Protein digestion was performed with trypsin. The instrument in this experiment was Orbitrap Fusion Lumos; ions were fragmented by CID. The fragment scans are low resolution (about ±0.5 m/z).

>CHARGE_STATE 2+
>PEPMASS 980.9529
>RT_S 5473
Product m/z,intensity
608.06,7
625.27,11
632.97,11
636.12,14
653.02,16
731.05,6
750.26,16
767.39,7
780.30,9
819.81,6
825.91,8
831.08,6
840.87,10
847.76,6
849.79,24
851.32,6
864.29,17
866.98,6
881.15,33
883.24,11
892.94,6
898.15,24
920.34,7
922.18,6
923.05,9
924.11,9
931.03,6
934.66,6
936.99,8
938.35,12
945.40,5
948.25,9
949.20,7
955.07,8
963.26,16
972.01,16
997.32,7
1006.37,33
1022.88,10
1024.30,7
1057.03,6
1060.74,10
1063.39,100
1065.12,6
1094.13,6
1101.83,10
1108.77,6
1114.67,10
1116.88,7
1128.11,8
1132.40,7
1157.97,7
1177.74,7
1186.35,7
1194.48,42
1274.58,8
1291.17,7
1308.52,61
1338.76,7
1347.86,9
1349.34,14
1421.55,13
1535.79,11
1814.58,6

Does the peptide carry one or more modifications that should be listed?
None to report.

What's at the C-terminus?
Lysine, i.e. K.

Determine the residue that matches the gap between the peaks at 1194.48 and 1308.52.
Taking the difference yields 114.04, in agreement with asparagine (N), residue mass 114.04.

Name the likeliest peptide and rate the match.
VYYNLNMGPEFEEIDK
Estimated confidence: 0.99

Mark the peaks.
625.27 -> a5+, 636.12 -> b5-NH3+, 750.26 -> b6-NH3+, 767.39 -> b6+, 780.30 -> y6+, 840.87 -> y14-H2O++, 849.79 -> y14++, 881.15 -> b7-NH3+, 938.35 -> b8-NH3+, 972.01 -> parent-H2O++, 1006.37 -> y8+, 1063.39 -> y9+, 1194.48 -> y10+, 1308.52 -> y11+, 1421.55 -> y12+, 1535.79 -> y13+, 1814.58 -> b15+

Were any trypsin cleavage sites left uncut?
No missed sites.

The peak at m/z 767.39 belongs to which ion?
m/z 767.39 corresponds to b6+, i.e. the first 6 residues (VYYNLN), charge 1+.